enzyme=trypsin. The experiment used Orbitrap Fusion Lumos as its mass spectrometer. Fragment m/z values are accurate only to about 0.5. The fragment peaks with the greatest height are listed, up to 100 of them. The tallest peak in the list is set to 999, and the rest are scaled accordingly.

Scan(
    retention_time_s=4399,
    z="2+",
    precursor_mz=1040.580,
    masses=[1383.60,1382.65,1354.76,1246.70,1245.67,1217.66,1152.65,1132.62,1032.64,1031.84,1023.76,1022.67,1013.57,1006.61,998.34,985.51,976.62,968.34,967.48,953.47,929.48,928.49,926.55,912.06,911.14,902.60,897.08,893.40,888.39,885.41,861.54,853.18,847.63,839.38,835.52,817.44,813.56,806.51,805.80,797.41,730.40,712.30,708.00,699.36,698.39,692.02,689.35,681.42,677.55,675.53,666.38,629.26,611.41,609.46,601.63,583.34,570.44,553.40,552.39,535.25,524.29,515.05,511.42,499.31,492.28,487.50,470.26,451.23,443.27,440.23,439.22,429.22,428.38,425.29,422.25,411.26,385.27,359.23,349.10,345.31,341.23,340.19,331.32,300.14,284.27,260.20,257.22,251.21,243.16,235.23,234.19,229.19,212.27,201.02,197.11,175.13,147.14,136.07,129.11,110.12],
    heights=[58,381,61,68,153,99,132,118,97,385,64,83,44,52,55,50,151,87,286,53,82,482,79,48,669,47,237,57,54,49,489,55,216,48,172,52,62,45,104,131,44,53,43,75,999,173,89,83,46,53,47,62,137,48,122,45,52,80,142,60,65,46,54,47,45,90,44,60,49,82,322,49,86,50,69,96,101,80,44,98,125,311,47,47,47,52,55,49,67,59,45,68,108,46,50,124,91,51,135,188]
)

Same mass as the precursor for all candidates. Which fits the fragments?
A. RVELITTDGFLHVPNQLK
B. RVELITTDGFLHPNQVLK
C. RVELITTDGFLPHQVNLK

RVELITTDGFLHPNQVLK, labeled B. b and y ions that find a matching peak: 17 for A, 22 for B and 15 for C.

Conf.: very high
Interpreted peaks:
  147.14 y1
  260.20 y2
  359.23 y3
  487.50 y4
  698.39 y6
  835.52 y7
  1152.65 y10
  385.27 b3
  611.41 b5
  712.30 b6
  813.56 b7
  928.49 b8
  985.51 b9
  1132.62 b10
  1245.67 b11
  1382.65 b12
  692.02 b12^2
  797.41 b14^2
  861.54 b15^2
  911.14 b16^2
  243.16 y2-NH3
  681.42 y6-NH3
  817.44 y7-H2O
  967.48 b9-H2O
  1217.66 a11
  1354.76 a12
  129.11 a1 or y1-H2O
  1031.84 prec-H2O^2
  110.12 immonium H
  699.36 y6 iso1
  929.48 b8 iso1
  968.34 b9-H2O iso1
  1246.70 b11 iso1
  1383.60 b12 iso1